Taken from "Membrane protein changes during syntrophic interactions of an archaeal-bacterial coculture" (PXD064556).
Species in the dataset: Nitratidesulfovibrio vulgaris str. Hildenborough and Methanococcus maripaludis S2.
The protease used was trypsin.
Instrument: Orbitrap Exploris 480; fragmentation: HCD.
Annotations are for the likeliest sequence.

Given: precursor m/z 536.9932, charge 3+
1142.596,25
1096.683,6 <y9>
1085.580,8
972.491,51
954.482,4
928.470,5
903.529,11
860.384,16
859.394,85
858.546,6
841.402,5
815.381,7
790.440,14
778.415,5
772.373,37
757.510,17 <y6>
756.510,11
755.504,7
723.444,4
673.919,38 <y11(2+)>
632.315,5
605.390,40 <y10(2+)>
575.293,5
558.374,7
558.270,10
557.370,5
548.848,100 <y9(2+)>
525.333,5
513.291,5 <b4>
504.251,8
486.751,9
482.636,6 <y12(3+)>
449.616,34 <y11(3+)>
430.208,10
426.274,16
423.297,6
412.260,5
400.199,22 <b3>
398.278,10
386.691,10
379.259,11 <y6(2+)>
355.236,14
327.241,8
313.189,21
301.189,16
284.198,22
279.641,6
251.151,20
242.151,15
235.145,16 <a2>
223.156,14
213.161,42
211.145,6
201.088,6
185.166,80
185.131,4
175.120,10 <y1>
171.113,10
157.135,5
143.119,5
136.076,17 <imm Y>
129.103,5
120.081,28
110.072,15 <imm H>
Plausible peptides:
  YVHLPLELVTLRR: firm, 99%
Chemical formula: C75H125N21O18
Monoisotopic mass: 1607.9511 Da
Bonds covered: 6 of 12
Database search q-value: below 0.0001
Protein: ATP-dependent 6-phosphofructokinase (pfkA, Q72AD6)
Residues: 401-413
Precursor neutral mass: 1607.958 Da
Stretches of unproven order: P5-E7, L8-R12